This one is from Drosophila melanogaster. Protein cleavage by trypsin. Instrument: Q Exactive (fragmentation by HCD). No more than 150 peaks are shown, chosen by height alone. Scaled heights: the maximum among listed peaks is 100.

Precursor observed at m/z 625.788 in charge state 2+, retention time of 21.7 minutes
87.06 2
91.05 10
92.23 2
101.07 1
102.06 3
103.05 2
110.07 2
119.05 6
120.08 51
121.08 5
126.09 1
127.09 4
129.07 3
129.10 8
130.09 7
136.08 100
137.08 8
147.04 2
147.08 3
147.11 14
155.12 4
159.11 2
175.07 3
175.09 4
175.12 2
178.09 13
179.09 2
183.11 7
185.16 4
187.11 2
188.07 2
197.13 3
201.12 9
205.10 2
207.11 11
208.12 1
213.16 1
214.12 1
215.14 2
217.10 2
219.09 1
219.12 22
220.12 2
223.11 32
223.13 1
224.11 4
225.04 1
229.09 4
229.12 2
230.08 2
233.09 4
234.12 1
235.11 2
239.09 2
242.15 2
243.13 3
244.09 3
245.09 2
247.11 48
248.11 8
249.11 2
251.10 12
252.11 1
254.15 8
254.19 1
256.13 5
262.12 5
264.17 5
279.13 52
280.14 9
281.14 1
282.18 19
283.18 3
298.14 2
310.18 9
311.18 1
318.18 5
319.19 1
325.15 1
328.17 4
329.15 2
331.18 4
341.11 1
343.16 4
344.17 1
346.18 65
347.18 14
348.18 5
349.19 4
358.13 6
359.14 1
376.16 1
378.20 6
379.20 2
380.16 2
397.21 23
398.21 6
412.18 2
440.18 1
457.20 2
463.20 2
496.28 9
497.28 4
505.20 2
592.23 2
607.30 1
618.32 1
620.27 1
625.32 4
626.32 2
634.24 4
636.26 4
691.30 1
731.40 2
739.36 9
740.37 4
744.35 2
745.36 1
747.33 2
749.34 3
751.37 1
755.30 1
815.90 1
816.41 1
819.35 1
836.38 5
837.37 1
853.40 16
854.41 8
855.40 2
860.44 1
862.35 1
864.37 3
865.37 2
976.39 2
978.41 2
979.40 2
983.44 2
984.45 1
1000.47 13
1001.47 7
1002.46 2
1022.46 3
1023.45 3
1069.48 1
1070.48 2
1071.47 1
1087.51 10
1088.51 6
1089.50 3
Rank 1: YSFNNEVSYK (high, 99%)
PTMs: none; Elemental formula: C57H79N13O19; Calculated mass: 1249.5615 Da; Bond coverage: 8 of 9; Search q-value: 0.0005; Neutral mass: 1249.561 Da
Annotated peaks: 147.11 (y1); 310.18 (y2); 397.21 (y3); 496.28 (y4); 739.36 (y6); 853.40 (y7); 1000.47 (y8); 1087.51 (y9); 251.10 (b2); 755.30 (b6); 129.10 (y1-H2O); 130.09 (y1-NH3); 607.30 (y5-H2O); 836.38 (y7-NH3); 983.44 (y8-NH3); 1070.48 (y9-NH3); 233.09 (b2-H2O); 380.16 (b3-H2O); 223.11 (a2); 159.11 (int(VS-CO)); 187.11 (int(VS)); 201.12 (int(EV-CO)); 207.11 (int(SF-CO)); 217.10 (int(SF-H2O)); 229.09 (int(NN)); 229.12 (int(EV)); 234.12 (int(FN-CO)); 235.11 (int(SF)); 244.09 (int(NE)); 262.12 (int(FN)); 325.15 (int(NEV-H2O)); 343.16 (int(NEV)); 358.13 (int(NNE)); 376.16 (int(FNN)); 457.20 (int(NNEV)); 463.20 (int(SFNN)); 505.20 (int(FNNE)); 87.06 (imm N); 102.06 (imm E); 120.08 (imm F); 136.08 (imm Y); 121.08 (imm F+i); 137.08 (imm Y+i); 208.12 (int(SF-CO)+i); 224.11 (a2+i); 252.11 (b2+i); 311.18 (y2+i); 344.17 (int(NEV)+i); 359.14 (int(NNE)+i); 398.21 (y3+i); 497.28 (y4+i); 740.37 (y6+i); 854.41 (y7+i); 984.45 (y8-NH3+i); 1001.47 (y8+i); 1088.51 (y9+i); 1089.50 (y9+2i)